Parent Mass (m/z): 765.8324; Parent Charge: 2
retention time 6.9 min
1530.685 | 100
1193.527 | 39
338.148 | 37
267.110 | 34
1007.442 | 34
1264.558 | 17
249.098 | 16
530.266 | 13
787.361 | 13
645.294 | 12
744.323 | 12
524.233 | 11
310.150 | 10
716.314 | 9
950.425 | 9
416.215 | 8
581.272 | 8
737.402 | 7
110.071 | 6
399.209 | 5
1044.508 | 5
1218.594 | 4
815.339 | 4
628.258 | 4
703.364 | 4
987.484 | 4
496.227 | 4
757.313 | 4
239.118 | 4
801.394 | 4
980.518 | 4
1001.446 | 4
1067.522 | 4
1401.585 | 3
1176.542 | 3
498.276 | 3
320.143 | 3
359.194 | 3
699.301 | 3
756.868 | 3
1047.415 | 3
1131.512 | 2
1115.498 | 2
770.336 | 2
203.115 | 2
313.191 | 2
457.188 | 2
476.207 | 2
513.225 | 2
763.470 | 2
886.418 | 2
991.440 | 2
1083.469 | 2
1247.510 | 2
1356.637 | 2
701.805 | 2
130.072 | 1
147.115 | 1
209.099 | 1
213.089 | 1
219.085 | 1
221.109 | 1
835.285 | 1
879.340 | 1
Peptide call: (ac)-SHAWGYAADNGPDK
Match confidence: 99%
Monoisotopic mass: 1529.6535 Da | Error: -2.1 ppm
Peak labels:
1530.685 | 100 <unassigned>
1193.527 | 39 <y11>
338.148 | 37 <b3>
267.110 | 34 <b2>
1007.442 | 34 <y10>
1264.558 | 17 <y12>
249.098 | 16 <b2-H2O>
530.266 | 13 <y5>
787.361 | 13 <y8>
645.294 | 12 <y6>
744.323 | 12 <b6>
524.233 | 11 <b4>
310.150 | 10 <a3>
716.314 | 9 <y7>
950.425 | 9 <y9>
416.215 | 8 <y4>
581.272 | 8 <unassigned>
737.402 | 7 <unassigned>
110.071 | 6 <immonium H>
399.209 | 5 <unassigned>
1044.508 | 5 <unassigned>
1218.594 | 4 <unassigned>
815.339 | 4 <b7>
628.258 | 4 <y6-NH3>
703.364 | 4 <unassigned>
987.484 | 4 <unassigned>
496.227 | 4 <unassigned>
757.313 | 4 <p-NH3++>
239.118 | 4 <a2>
801.394 | 4 <unassigned>
980.518 | 4 <unassigned>
1001.446 | 4 <unassigned>
1067.522 | 4 <unassigned>
1401.585 | 3 <unassigned>
1176.542 | 3 <unassigned>
498.276 | 3 <unassigned>
320.143 | 3 <unassigned>
359.194 | 3 <y3>
699.301 | 3 <y7-NH3>
756.868 | 3 <unassigned>
1047.415 | 3 <unassigned>
1131.512 | 2 <unassigned>
1115.498 | 2 <unassigned>
770.336 | 2 <y8-NH3>
203.115 | 2 <unassigned>
313.191 | 2 <unassigned>
457.188 | 2 <unassigned>
476.207 | 2 <unassigned>
513.225 | 2 <y5-NH3>
763.470 | 2 <unassigned>
886.418 | 2 <unassigned>
991.440 | 2 <unassigned>
1083.469 | 2 <unassigned>
1247.510 | 2 <y12-NH3>
1356.637 | 2 <unassigned>
701.805 | 2 <unassigned>
130.072 | 1 <unassigned>
147.115 | 1 <y1>
209.099 | 1 <unassigned>
213.089 | 1 <PD internal>
219.085 | 1 <unassigned>
221.109 | 1 <unassigned>
835.285 | 1 <unassigned>
879.340 | 1 <unassigned>

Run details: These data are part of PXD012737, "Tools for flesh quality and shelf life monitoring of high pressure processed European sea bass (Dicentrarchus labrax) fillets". The material is from Dicentrarchus labrax. The sample: run type: pooled QC. The digestion used trypsin. Data were collected on TripleTOF 5600.